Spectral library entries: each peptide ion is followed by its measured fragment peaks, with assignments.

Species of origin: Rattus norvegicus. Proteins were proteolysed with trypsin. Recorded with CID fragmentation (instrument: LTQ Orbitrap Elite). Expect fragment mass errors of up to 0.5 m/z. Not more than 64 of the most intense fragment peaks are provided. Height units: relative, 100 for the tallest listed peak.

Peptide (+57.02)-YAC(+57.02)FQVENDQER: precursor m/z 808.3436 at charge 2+
264.2	5	a_2
292.1	8	b_2
432.2	5	y_3
436.1	6	?
452.1	17	b_3
508.3	6	?
547.3	11	y_4
548.6	9	?
599.1	10	b_4
654.0	6	?
657.1	8	?
661.2	32	y_5
662.6	19	?
663.3	10	?
679.3	6	?
698.4	7	y_11^2
717.4	6	?
722.9	9	?
727.2	30	b_5
728.3	12	b_5 M+1
753.6	6	?
755.2	6	?
756.0	5	?
761.4	11	?
767.3	26	?
768.1	9	?
769.2	6	?
772.4	10	y_6-18
773.3	27	y_6-17
776.7	7	?
777.8	8	?
779.5	8	?
781.4	7	?
782.2	6	?
785.6	11	?
786.5	5	?
788.1	6	?
790.4	100	y_6
791.4	27	y_6 M+1
792.3	7	?
793.4	12	?
794.5	9	?
796.6	6	?
797.9	5	?
799.1	20	?
826.3	25	b_6
827.4	6	b_6 M+1
889.4	45	y_7
890.5	14	y_7 M+1
955.5	13	b_7
956.5	9	b_7 M+1
973.6	5	?
992.0	5	?
1000.5	7	y_8-17
1017.5	21	y_8
1018.5	11	y_8 M+1
1069.5	6	b_8
1164.6	21	y_9
1165.5	14	y_9 M+1
1307.6	7	y_10-17
1324.5	34	y_10
1325.6	15	y_10 M+1
1395.8	5	?
1441.7	5	b_11
Match confidence: 90%